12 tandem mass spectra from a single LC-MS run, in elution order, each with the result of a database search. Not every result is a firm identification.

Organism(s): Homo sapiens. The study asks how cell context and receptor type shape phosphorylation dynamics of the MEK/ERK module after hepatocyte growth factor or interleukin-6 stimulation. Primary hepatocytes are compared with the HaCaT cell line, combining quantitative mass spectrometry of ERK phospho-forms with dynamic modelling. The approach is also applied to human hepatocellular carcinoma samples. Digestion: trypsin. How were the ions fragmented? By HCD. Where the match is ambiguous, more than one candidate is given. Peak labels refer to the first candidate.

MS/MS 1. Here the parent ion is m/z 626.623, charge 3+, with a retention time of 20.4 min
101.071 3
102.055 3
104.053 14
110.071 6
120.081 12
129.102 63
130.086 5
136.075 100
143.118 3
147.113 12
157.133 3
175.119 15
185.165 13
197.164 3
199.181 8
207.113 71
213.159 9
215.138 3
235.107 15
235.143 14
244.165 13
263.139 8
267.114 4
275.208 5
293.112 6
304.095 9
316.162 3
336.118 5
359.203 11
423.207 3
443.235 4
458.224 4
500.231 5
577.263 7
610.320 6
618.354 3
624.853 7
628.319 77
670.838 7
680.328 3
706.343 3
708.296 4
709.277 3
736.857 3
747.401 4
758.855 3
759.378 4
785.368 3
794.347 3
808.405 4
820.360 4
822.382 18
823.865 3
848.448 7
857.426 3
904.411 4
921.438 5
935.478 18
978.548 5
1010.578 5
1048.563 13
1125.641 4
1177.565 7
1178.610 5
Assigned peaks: 147.113 -> y1 +K, 275.208 -> y2 +K, 747.401 -> y6, 848.448 -> y7 +T, 935.478 -> y8 +S, 1048.563 -> y9 +L, 670.838 -> y11 2+ +YE, 822.382 -> y14 2+ +GDM, 235.107 -> b2 +AY, 129.102 -> y1-H2O, 130.086 -> y1-NH3, 207.113 -> a2, 293.112 -> int YE, 304.095 -> int GDM, 336.118 -> int YGD, 101.071 -> Imm-Q, 102.055 -> Imm-E, 104.053 -> Imm-M, 136.075 -> Imm-Y
First choice: AYGDMYELSTNTQEKK (firm, 99%)

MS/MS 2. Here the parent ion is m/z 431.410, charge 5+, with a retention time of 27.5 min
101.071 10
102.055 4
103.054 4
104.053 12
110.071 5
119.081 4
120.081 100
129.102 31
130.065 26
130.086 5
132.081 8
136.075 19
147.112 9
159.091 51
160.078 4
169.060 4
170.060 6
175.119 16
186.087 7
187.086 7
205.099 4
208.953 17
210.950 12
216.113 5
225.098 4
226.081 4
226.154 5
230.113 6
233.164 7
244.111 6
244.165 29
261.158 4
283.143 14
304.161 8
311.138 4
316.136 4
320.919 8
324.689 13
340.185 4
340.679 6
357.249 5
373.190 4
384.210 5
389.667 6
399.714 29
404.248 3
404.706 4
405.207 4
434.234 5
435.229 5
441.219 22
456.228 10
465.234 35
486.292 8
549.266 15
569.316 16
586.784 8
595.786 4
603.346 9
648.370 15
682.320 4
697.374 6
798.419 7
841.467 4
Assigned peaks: 175.119 -> y1 +R, 304.161 -> y2 +E, 441.219 -> y3 +H, 569.316 -> y4 +K, 697.374 -> y5 +Q, 798.419 -> y6 +T, 399.714 -> y6 2+, 465.234 -> y7 2+ +M, 586.784 -> y9 2+ +GW, 311.138 -> b2 +FY, 682.320 -> b5 +KEN, 340.185 -> y5-H2O 2+, 340.679 -> y5-NH3 2+, 456.228 -> y7-H2O 2+, 549.266 -> y8-H2O 2+, 283.143 -> a2, 230.113 -> int TQ, 101.071 -> Imm-Q, 102.055 -> Imm-E, 104.053 -> Imm-M, 110.071 -> Imm-H, 120.081 -> Imm-F, 136.075 -> Imm-Y, 159.091 -> Imm-W
First choice: FYKENLGQ[Deamidated]GWMTQKHER (fair, 80%); FYKEN[Deamidated]LGQGWMTQKHER (speculative, 15%)

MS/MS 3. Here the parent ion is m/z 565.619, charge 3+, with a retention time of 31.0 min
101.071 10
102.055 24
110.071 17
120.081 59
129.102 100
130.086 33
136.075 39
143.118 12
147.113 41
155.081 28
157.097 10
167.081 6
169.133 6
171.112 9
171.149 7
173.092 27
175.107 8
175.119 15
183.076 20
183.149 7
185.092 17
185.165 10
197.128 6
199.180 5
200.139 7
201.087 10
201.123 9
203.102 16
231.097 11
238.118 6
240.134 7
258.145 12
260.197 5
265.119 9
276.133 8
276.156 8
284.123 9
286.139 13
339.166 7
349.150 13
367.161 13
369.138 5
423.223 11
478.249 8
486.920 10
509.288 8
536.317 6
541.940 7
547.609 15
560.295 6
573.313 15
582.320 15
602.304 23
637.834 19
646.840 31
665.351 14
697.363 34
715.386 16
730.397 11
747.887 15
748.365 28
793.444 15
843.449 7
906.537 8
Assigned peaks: 147.113 -> y1 +K, 276.156 -> y2 +E, 423.223 -> y3 +F, 665.351 -> y5 +EL, 793.444 -> y6 +K, 906.537 -> y7 +L, 582.320 -> y9 2+ +Q[Deamidated]Q, 646.840 -> y10 2+ +E, 697.363 -> y11 2+ +T, 747.887 -> y12 2+ +T, 201.087 -> b2 +EA, 129.102 -> y1-H2O, 130.086 -> y1-NH3, 258.145 -> y2-H2O, 509.288 -> y8-NH3 2+, 573.313 -> y9-H2O 2+, 637.834 -> y10-H2O 2+, 183.076 -> b2-H2O, 284.123 -> b3-H2O, 102.055 -> a1, 173.092 -> a2, 175.107 -> int TT-CO, 185.092 -> int TT-H2O, 203.102 -> int TT, 231.097 -> int TE, 101.071 -> Imm-Q, 120.081 -> Imm-F
First choice: EATTEQ[Deamidated]QLKELFEK (tentative, 60%); EATTEQQ[Deamidated]LKELFEK (speculative, 35%)

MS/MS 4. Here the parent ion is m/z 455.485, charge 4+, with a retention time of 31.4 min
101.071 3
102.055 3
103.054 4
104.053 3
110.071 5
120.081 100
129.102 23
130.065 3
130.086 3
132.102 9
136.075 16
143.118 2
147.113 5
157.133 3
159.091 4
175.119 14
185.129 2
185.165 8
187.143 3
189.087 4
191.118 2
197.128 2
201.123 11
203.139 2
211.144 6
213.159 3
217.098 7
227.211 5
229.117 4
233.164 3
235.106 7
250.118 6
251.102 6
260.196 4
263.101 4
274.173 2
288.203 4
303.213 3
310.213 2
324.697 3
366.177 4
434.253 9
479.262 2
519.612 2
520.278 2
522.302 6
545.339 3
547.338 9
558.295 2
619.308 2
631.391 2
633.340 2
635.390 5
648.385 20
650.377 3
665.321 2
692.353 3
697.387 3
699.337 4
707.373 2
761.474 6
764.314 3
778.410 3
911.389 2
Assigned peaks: 175.119 -> y1 +R, 303.213 -> y2 +K, 434.253 -> y3 +M, 547.338 -> y4 +L, 274.173 -> y4 2+, 648.385 -> y5 +T, 324.697 -> y5 2+, 761.474 -> y6 +L, 633.340 -> y10 2+, 697.387 -> y11 2+ +K, 519.612 -> y12 3+ +Y, 263.101 -> b2 +FD, 911.389 -> b7, 235.106 -> a2, 101.071 -> Imm-Q, 104.053 -> Imm-M, 120.081 -> Imm-F, 136.075 -> Imm-Y
First choice: FDYKDQNFLTLMKR (firm, 99%)

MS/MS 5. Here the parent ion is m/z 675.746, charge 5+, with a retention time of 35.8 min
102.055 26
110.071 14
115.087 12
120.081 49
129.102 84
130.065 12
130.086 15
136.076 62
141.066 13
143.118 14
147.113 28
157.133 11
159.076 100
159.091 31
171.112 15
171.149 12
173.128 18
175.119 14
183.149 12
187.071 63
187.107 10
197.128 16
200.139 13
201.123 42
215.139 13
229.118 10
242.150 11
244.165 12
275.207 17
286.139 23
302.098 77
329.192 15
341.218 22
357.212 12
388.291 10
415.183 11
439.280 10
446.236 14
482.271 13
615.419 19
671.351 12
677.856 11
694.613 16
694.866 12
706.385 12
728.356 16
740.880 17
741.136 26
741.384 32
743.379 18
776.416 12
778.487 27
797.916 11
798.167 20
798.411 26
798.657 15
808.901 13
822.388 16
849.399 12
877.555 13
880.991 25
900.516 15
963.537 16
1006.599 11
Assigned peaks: 147.113 -> y1 +K, 275.207 -> y2 +K, 388.291 -> y3 +I, 615.419 -> y5 +NI, 778.487 -> y6 +Y, 877.555 -> y7 +V, 439.280 -> y7 2+, 1006.599 -> y8 +E, 880.991 -> y15 2+, 187.071 -> b2 +DA, 302.098 -> b3 +D, 415.183 -> b4 +L, 129.102 -> y1-H2O, 130.086 -> y1-NH3, 159.076 -> a2, 341.218 -> int NII, 357.212 -> int LKD, 102.055 -> Imm-E, 110.071 -> Imm-H, 136.076 -> Imm-Y, 159.091 -> Imm-W
First choice: DADLWSSHDKM[Oxidation]LAQPLKDSDVEVYNIIKK (good, 90%)

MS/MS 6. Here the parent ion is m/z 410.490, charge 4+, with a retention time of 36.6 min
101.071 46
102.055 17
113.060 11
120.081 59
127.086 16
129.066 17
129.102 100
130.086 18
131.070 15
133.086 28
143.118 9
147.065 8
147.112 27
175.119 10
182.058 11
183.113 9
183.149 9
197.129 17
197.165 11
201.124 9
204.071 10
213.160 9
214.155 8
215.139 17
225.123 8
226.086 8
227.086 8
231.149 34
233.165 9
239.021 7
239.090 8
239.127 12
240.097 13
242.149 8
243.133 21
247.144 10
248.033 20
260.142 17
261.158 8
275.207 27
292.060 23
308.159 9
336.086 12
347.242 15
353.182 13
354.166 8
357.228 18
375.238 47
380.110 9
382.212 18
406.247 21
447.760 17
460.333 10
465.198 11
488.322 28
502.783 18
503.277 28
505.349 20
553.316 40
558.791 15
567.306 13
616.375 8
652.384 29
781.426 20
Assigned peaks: 147.112 -> y1 +K, 275.207 -> y2 +K, 406.247 -> y3 +M, 553.316 -> y4 +F, 652.384 -> y5 +V, 781.426 -> y6 +E, 447.760 -> y7 2+ +L, 375.238 -> b3 +KVF, 488.322 -> b4 +L, 616.375 -> b5 +Q, 129.102 -> y1-H2O, 130.086 -> y1-NH3, 382.212 -> y6-H2O 2+, 502.783 -> y8-H2O 2+, 503.277 -> y8-NH3 2+, 567.306 -> y9-NH3 2+, 357.228 -> b3-H2O, 347.242 -> a3, 101.071 -> Imm-Q, 102.055 -> Imm-E, 120.081 -> Imm-F
First choice: KVFLQQLEVFMKK with an M+1 precursor (fair, 80%); KVFLQQ[Deamidated]LEVFMKK (speculative, 5%)

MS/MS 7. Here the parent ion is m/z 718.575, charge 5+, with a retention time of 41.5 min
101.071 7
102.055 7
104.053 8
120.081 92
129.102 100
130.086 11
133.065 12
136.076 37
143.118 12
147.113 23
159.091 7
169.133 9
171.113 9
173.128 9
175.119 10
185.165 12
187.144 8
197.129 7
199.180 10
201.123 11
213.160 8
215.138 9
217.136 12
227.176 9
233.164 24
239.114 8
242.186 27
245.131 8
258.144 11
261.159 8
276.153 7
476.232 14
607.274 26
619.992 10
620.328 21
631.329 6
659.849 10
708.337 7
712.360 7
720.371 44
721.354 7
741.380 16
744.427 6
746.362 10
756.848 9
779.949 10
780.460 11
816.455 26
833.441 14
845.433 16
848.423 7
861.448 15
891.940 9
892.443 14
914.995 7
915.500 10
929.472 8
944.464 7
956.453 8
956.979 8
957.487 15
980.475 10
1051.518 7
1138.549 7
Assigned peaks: 147.113 -> y1 +K, 276.153 -> y2 +E, 476.232 -> y4 +AE, 607.274 -> y5 +M, 833.441 -> y7 +LI, 980.475 -> y8 +M[Oxidation], 1051.518 -> y9 +A, 1138.549 -> y10 +S, 242.186 -> b2 +LK, 744.427 -> b14 2+, 779.949 -> b15 2+ +A, 129.102 -> y1-H2O, 130.086 -> y1-NH3, 258.144 -> y2-H2O, 197.129 -> b4-NH3 2+, 914.995 -> b18-H2O 2+, 915.500 -> b18-NH3 2+, 173.128 -> int TV-CO, 187.144 -> int LT-CO, 199.180 -> int LI-CO, 201.123 -> int TV, 215.138 -> int LT, 217.136 -> int IM-CO, 227.176 -> int LI, 233.164 -> int FI-CO, 245.131 -> int IM, 261.159 -> int FI, 102.055 -> Imm-E, 104.053 -> Imm-M, 120.081 -> Imm-F, 136.076 -> Imm-Y
First choice: LKPAFIKPYGTVTAANSSFLTDGASAM[Oxidation]LIMAEEK (good, 90%)

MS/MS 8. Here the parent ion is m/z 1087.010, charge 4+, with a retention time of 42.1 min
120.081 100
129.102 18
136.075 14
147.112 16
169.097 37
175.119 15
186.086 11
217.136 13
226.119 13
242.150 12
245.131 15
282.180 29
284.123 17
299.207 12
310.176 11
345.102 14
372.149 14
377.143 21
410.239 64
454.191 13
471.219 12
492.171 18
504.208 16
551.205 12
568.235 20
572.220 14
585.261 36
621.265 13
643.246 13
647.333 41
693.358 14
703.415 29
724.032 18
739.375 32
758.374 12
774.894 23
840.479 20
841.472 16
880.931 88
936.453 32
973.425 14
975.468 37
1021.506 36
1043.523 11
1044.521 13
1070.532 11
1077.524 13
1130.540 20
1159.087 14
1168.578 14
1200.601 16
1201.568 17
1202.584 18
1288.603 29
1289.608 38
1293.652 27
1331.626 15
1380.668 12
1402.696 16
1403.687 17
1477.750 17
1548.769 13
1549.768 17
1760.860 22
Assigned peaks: 147.112 -> y1 +K, 703.415 -> y6, 840.479 -> y7 +H, 1293.652 -> y12, 647.333 -> y12 2+, 1380.668 -> y13 +S, 1477.750 -> y14 +P, 739.375 -> y14 2+, 1548.769 -> y15 +A, 774.894 -> y15 2+, 1760.860 -> y17 +PD, 880.931 -> y17 2+, 724.032 -> y21 3+, 1159.087 -> y22 2+ +F, 186.086 -> b2 +AN, 372.149 -> b4 +GE, 471.219 -> b5 +V, 585.261 -> b6 +N, 973.425 -> b9 +PQY, 129.102 -> y1-H2O, 936.453 -> y18-NH3 2+, 454.191 -> b5-NH3, 568.235 -> b6-NH3, 169.097 -> int PA, 226.119 -> int PQ, 242.150 -> int LQ, 282.180 -> int PAL, 284.123 -> int PDA, 345.102 -> int DND, 377.143 -> int FDN, 410.239 -> int PALQ, 492.171 -> int FDND, 504.208 -> int PQYD, 120.081 -> Imm-F, 136.075 -> Imm-Y, 1549.768 -> y15 isotope
First choice: ANGEVNPQYDSTFLFDNDFPALQPDAPSPGPSDHPLFQAK with an M+1 precursor (fair, 80%); ANGEVNPQYDSTFLFDN[Deamidated]DFPALQPDAPSPGPSDHPLFQAK (speculative, 10%)

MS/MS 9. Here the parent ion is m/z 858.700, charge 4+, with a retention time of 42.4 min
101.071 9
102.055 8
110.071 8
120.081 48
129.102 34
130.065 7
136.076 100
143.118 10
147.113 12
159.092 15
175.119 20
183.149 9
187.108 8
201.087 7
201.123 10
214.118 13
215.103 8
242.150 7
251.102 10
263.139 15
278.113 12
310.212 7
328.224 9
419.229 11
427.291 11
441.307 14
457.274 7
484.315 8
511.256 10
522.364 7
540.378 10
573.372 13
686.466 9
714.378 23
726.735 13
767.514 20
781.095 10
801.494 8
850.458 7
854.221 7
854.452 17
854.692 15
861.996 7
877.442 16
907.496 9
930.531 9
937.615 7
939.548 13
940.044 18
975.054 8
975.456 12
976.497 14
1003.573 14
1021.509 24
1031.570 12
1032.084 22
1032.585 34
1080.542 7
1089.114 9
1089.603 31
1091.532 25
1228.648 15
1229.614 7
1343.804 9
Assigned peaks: 175.119 -> y1 +R, 573.372 -> y5, 686.466 -> y6 +I, 801.494 -> y7 +D, 930.531 -> y8 +E, 1031.570 -> y9 +T, 1343.804 -> y12 +ALK, 939.548 -> y17 2+, 975.054 -> y18 2+ +A, 1003.573 -> y19 2+ +G, 1032.084 -> y20 2+ +G, 1089.603 -> y21 2+ +N[Deamidated], 726.735 -> y21 3+, 781.095 -> y22 3+ +Y, 1228.648 -> y23 2+ +D, 457.274 -> b4, 714.378 -> b6 +QE, 877.442 -> b7 +Y, 976.497 -> b8 +V, 1091.532 -> b9 +D, 1080.542 -> b20 2+, 854.452 -> precursor-NH3 4+, 187.108 -> int VD-CO, 215.103 -> int VD, 242.150 -> int QI, 263.139 -> int YV, 310.212 -> int IIT-H2O, 328.224 -> int IIT, 101.071 -> Imm-Q, 102.055 -> Imm-E, 110.071 -> Imm-H, 136.076 -> Imm-Y, 940.044 -> y17 2+ isotope, 1032.585 -> y20 2+ isotope
First choice: KSQIQEYVDYN[Deamidated]GGAGVQHIALKTEDIITAIR (firm, 98%)

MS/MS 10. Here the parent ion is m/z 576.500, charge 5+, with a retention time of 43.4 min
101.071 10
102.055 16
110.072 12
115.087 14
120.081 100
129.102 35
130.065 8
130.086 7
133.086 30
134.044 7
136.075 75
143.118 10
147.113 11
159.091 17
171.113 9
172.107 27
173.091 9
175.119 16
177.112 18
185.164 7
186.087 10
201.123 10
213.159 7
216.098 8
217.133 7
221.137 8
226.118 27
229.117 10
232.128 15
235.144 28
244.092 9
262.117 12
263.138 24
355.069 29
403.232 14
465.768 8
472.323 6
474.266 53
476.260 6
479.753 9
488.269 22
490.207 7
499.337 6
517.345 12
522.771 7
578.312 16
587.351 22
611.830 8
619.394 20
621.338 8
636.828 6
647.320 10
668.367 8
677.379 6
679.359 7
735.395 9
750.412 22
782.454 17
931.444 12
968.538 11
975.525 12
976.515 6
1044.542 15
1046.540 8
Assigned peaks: 175.119 -> y1 +R, 403.232 -> y3 +VE, 474.266 -> y4 +A, 587.351 -> y5 +L, 750.412 -> y6 +Y, 975.525 -> y8 +PQ, 488.269 -> y8 2+, 931.444 -> b9, 1044.542 -> b10 +L, 522.771 -> b10 2+, 636.828 -> b12 2+ +VE, 479.753 -> y8-NH3 2+, 668.367 -> b7-NH3, 101.071 -> a2, 102.055 -> Imm-E, 120.081 -> Imm-F, 136.075 -> Imm-Y
First choice: AGLSLKDMDLVEVNEAFAPQYLAVER (good, 90%)

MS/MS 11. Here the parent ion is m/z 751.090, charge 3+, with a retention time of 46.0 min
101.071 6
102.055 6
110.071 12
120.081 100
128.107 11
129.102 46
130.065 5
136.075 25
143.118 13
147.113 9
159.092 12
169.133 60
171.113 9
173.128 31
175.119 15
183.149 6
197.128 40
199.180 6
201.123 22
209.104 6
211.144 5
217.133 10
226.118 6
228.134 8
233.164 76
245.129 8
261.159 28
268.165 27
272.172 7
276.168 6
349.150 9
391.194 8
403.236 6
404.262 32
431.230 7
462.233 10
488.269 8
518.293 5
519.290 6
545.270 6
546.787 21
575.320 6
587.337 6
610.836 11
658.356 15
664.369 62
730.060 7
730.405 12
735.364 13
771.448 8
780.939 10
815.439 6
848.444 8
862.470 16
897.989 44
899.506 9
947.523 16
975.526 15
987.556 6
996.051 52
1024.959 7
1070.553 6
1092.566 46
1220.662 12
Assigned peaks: 147.113 -> y1 +K, 404.262 -> y3 +TR, 519.290 -> y4 +D, 735.364 -> y6 +SE, 848.444 -> y7 +L, 1092.566 -> y9 +PF, 546.787 -> y9 2+, 1220.662 -> y10 +K, 610.836 -> y10 2+, 780.939 -> y13 2+ +NLI, 862.470 -> y14 2+ +Y, 897.989 -> y15 2+ +A, 947.523 -> y16 2+ +V, 996.051 -> y17 2+ +P, 664.369 -> y17 3+, 261.159 -> b2 +LF, 129.102 -> y1-H2O, 233.164 -> a2, 143.118 -> int VA-CO, 169.133 -> int PV-CO, 171.113 -> int VA, 173.128 -> int LS-CO, 197.128 -> int PV, 201.123 -> int LS, 217.133 -> int FP-CO, 228.134 -> int NL, 245.129 -> int FP, 268.165 -> int PVA, 349.150 -> int AYN, 391.194 -> int YNL, 431.230 -> int PVAY, 462.233 -> int AYNL, 545.270 -> int PVAYN, 658.356 -> int PVAYNL, 102.055 -> Imm-E, 120.081 -> Imm-F, 136.075 -> Imm-Y
First choice: LFPVAYNLIKPFLSEDTRK (firm, 99%)

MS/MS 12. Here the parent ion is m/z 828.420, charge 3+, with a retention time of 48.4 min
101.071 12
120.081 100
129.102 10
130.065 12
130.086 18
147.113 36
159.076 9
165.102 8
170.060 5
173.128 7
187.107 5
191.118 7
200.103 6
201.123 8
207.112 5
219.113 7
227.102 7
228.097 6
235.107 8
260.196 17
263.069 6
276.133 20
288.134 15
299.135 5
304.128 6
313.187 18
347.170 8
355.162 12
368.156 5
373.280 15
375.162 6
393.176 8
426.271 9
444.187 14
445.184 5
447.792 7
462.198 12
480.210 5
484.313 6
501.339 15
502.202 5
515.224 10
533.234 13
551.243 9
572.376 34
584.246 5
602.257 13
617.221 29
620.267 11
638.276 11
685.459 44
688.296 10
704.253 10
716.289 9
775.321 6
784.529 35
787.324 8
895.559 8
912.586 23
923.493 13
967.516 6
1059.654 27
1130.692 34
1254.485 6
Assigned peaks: 147.113 -> y1 +K, 260.196 -> y2 +I, 373.280 -> y3 +L, 501.339 -> y4 +Q, 572.376 -> y5 +A, 685.459 -> y6 +L, 784.529 -> y7 +V, 912.586 -> y8 +Q, 1059.654 -> y9 +F, 1130.692 -> y10 +A, 923.493 -> y16 2+, 159.076 -> b2 +AS, 393.176 -> b4 +FS, 480.210 -> b5 +S, 551.243 -> b6 +A, 638.276 -> b7 +S, 1254.485 -> b12, 129.102 -> y1-H2O, 130.086 -> y1-NH3, 484.313 -> y4-NH3, 895.559 -> y8-NH3, 288.134 -> b3-H2O, 375.162 -> b4-H2O, 462.198 -> b5-H2O, 533.234 -> b6-H2O, 620.267 -> b7-H2O, 191.118 -> int AF-CO, 200.103 -> int AQ, 207.112 -> int SF-CO, 219.113 -> int AF, 227.102 -> int PE, 235.107 -> int SF, 263.069 -> int M[Oxidation]D, 276.133 -> int FQ, 313.187 -> int LAQ, 347.170 -> int AFQ, 355.162 -> int PEQ, 426.271 -> int LAQL, 617.221 -> int PEQM[Oxidation]D, 716.289 -> int PEQM[Oxidation]DV, 101.071 -> Imm-Q, 120.081 -> Imm-F
First choice: ASFSSASPEQM[Oxidation]DVAFQVLAQLIK (firm, 99%)